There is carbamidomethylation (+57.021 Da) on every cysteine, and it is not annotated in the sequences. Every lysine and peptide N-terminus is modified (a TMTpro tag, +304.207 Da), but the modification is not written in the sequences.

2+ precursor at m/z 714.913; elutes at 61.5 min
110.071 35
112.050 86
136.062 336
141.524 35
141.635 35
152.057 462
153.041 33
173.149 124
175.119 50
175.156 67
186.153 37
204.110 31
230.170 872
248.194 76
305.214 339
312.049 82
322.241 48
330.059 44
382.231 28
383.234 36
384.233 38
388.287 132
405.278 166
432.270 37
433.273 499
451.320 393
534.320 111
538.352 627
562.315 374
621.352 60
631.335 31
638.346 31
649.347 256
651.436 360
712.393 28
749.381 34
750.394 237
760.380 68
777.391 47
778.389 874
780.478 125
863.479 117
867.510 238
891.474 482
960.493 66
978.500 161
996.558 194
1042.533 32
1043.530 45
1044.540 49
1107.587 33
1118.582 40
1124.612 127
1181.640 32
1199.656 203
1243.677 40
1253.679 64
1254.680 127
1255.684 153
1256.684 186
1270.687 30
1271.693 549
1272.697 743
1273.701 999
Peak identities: 305.214 is intact tag; 382.231 is y4-17^2; 405.278 is a1; 433.273 is b1; 451.320 is y1; 534.320 is a2; 538.352 is y2; 562.315 is b2; 621.352 is a3; 631.335 is b3-18; 649.347 is b3; 651.436 is y3; 750.394 is a4; 760.380 is b4-18; 778.389 is b4; 780.478 is y4; 863.479 is a5; 867.510 is y5; 891.474 is b5; 960.493 is b6-18; 978.500 is b6; 996.558 is y6
Putative IDs:
#1 QESEISK (very strong)
Molecular formula: C49[13C]14H107N11[15N]4O21; Calculated mass: 1427.8117 Da; Intensity explained: 48%; Backbone bonds with an ion: 6 of 6; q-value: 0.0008; Protein match: Adaptin ear-binding coat-associated protein 1 (NECAP1, Q8NC96); Residues: 132-138; Neutral mass: 1427.811 Da

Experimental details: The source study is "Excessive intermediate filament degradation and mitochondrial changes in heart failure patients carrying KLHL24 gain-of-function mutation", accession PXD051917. The biological material was derived from Homo sapiens. The peptides come from proteins digested with trypsin. The instrument was Orbitrap Exploris 480, and the fragmentation method was HCD.